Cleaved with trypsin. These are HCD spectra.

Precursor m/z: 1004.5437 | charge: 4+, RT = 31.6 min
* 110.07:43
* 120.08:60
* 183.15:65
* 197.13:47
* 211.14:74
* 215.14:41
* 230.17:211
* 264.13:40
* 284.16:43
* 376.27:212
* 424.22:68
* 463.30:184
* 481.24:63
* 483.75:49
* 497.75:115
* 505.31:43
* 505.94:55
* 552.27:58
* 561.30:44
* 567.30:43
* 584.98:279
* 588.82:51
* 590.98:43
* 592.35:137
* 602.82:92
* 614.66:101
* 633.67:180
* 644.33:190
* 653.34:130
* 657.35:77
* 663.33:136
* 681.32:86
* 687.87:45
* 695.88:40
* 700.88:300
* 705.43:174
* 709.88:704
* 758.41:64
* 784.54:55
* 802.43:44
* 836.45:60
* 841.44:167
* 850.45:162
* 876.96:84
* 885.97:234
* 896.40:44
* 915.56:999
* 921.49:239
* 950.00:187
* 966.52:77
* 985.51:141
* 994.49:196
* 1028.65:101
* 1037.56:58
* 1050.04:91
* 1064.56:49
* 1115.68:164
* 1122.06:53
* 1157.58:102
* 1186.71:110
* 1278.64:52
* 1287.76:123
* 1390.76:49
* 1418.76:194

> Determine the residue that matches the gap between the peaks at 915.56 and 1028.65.
The interval measures 113.09 and matches leucine or isoleucine (L/I), residue mass 113.08.

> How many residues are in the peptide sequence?
36 residues.

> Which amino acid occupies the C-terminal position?
Lysine, written K.

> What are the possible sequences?
[+229.1629]-SSVC[+57.0215]PPHPLTLPPSAAGAESGALTSLTASIPLLESK[+229.1629] (firm)

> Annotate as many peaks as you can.
376.27 y1 | 463.30 y2 | 592.35 y3 | 705.43 y4 | 915.56 y6 | 1028.65 y7 | 1115.68 y8 | 1186.71 y9 | 1287.76 y10 | 663.33 b4 | 994.49 b7 | 497.75 b7²⁺ | 602.82 b9²⁺ | 653.34 b10²⁺ | 1418.76 b11 | 709.88 b11²⁺ | 758.41 b12²⁺ | 850.45 b14²⁺ | 885.97 b15²⁺ | 921.49 b16²⁺ | 950.00 b17²⁺ | 985.51 b18²⁺ | 1050.04 b19²⁺ | 1122.06 b21²⁺ | 1157.58 b22²⁺ | 644.33 b10-H2O²⁺ | 700.88 b11-H2O²⁺ | 841.44 b14-H2O²⁺ | 876.96 b15-H2O²⁺ | 1390.76 a11 | 183.15 int. PL-CO | 197.13 int. LT-H2O | 211.14 int. PL | 215.14 int. LT | 424.22 int. PPSAA | 481.24 int. PPSAAG | 110.07 immonium H | 230.17 intact tag

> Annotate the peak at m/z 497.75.
At m/z 497.75 the ion is b7²⁺, which denotes the first 7 residues (SSVCPPH), charge 2+.